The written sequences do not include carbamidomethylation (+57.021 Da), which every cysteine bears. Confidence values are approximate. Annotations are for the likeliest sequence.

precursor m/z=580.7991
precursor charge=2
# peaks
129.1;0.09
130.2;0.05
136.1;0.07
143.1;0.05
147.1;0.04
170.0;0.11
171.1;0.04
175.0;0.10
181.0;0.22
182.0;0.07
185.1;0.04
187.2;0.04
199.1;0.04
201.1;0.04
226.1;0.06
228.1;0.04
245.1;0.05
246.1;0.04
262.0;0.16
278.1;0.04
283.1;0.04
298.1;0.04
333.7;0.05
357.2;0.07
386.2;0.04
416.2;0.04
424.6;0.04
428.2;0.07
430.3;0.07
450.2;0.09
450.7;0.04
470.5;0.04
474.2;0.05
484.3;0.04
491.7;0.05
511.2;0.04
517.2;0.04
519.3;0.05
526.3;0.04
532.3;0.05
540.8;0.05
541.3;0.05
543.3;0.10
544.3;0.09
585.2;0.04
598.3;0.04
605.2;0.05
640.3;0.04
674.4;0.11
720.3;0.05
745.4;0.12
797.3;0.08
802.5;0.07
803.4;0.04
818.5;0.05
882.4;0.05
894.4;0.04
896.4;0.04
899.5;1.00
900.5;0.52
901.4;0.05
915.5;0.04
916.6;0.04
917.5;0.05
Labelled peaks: 175.0 -> y(1); 430.3 -> y(4); 543.3 -> y(5); 674.4 -> y(6); 745.4 -> y(7); 899.5 -> y(9); 450.2 -> y(9)(2+); 262.0 -> b(2); 416.2 -> b(4); 915.5 -> b(9); 228.1 -> y(2)-H2O; 526.3 -> y(5)-NH3; 882.4 -> y(9)-NH3; 245.1 -> b(2)-NH3; 900.5 -> y(9)+i
Call: NM[Oxidation]PGAMIAIAR
P(correct): 99%
Modified residues: oxidation on M2 | Chemical formula: C48H85N15O14S2 | Calculated monoisotopic mass: 1159.5842 Da | Precursor mass error: -0.5 ppm | Protein's organism: Trichodesmium erythraeum

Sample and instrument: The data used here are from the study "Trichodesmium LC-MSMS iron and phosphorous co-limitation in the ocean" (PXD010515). Sample species: Trichodesmium erythraeum IMS101. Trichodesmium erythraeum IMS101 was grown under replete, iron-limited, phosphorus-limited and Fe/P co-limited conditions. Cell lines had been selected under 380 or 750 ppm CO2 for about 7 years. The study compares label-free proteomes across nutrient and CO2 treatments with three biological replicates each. Experimental condition: strain: IMS101. Proteins were proteolysed with trypsin. The mass spectrometer used for acquisition was Orbitrap Fusion. Fragment tolerance: 0.5 m/z.